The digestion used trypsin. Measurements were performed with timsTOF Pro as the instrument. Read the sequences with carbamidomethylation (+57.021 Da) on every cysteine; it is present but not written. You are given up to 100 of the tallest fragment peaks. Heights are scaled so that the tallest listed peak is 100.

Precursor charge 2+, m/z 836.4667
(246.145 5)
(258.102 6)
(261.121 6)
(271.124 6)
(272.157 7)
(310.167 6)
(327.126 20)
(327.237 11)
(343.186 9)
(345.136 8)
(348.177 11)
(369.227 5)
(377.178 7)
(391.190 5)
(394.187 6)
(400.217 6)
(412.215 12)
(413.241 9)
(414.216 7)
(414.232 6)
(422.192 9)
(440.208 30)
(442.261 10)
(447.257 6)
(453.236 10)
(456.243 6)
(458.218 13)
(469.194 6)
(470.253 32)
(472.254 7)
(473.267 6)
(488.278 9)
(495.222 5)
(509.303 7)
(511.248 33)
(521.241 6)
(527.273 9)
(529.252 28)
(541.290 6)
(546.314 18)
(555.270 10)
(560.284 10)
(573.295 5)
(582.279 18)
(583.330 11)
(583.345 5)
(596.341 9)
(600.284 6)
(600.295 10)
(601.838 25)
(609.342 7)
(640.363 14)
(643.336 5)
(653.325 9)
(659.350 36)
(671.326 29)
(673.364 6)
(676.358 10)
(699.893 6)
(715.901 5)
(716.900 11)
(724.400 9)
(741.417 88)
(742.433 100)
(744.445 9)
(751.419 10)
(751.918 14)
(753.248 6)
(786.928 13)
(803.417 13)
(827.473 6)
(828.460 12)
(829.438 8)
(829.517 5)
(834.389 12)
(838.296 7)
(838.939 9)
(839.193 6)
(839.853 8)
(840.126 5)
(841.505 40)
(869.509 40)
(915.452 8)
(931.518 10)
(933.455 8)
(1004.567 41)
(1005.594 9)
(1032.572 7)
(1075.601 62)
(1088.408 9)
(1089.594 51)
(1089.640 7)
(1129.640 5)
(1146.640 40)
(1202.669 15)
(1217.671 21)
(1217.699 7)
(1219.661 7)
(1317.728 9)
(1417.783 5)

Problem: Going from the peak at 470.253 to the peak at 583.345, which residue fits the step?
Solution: The gap is 113.092, which matches leucine or isoleucine (L/I), residue mass 113.084.

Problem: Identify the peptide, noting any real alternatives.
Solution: VAALDLGYKPGVEAIR
Confidence in the match: near certain

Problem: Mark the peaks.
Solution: a5 442.261, b5 470.253, y4 488.278, b6 583.345, y11(2+) 601.838, b7 640.363, y12(2+) 659.350, y13(2+) 715.901, y7-NH3 724.400, y7 741.417, y14(2+) 751.419, y14(2+) iso1 751.918, y15(2+) 786.928, b8 803.417, precursor-H2O(2+) 827.473, y8 869.509, b9 931.518, y9 1032.572, y10 1089.594, y11 1202.669, y12 1317.728

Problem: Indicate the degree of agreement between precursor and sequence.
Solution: Against the calculated m/z of 836.4751, the error is -10.0 ppm.

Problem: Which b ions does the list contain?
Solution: b5, b6, b7, b8 and b9.

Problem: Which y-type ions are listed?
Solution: y4, y7, y8, y9, y10, y11, y12, y13, y14 and y15.

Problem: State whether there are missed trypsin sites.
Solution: No.